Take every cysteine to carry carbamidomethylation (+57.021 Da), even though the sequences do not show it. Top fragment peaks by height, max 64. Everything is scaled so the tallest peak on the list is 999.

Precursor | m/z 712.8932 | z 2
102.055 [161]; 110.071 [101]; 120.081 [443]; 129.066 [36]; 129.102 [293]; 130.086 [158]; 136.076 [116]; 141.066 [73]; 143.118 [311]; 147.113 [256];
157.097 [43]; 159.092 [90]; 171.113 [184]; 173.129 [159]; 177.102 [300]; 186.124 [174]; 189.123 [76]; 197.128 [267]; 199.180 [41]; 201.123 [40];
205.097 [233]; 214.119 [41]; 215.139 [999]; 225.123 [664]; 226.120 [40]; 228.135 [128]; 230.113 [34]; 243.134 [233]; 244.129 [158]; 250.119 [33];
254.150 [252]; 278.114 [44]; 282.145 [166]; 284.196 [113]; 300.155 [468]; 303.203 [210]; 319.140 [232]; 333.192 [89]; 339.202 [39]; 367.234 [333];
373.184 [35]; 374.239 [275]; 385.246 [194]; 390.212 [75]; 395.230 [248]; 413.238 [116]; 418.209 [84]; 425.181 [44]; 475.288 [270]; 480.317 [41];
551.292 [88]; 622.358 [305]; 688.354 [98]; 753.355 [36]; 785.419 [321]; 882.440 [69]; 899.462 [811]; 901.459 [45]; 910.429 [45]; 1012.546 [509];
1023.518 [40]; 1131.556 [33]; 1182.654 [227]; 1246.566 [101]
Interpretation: ELGLINYFTAGVK
Certainty: confident
Modifications: none
Calculated mass: 1423.7711 Da
Backbone bonds with an ion: 10 of 12
Measured neutral mass: 1423.772 Da
Residues whose order the peaks leave open: E1-L2, G11-V12
Matched peaks:
y1: 147.113
y3: 303.203
y4: 374.239
y5: 475.288
y6: 622.358
y7: 785.419
y8: 899.462
y9: 1012.546
y11: 1182.654
b2: 243.134
b3: 300.155
b4: 413.238
y1-H2O: 129.102
y1-NH3: 130.086
y8-NH3: 882.440
b2-H2O: 225.123
b3-H2O: 282.145
b4-H2O: 395.230
a1: 102.055
a2: 215.139
a4: 385.246
internal AG: 129.066
internal LG-CO: 143.118
internal GV: 157.097
internal LG: 171.113
internal IN: 228.135
internal TAG: 230.113
internal NY-CO: 250.119
internal NY: 278.114
internal LGL: 284.196
internal NYF: 425.181
immonium F: 120.081
immonium Y: 136.076
Further peaks fit a co-eluting peptide: GFNVIGVSIDSEQVHFAWK, charge 3, m/z 711.70; its peaks: b2 205.097, b3 319.140, y2 333.192, b4 418.209, y5 688.354, y9 1131.556

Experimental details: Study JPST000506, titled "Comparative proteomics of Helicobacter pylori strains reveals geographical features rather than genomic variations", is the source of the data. The enzyme used for digestion was trypsin.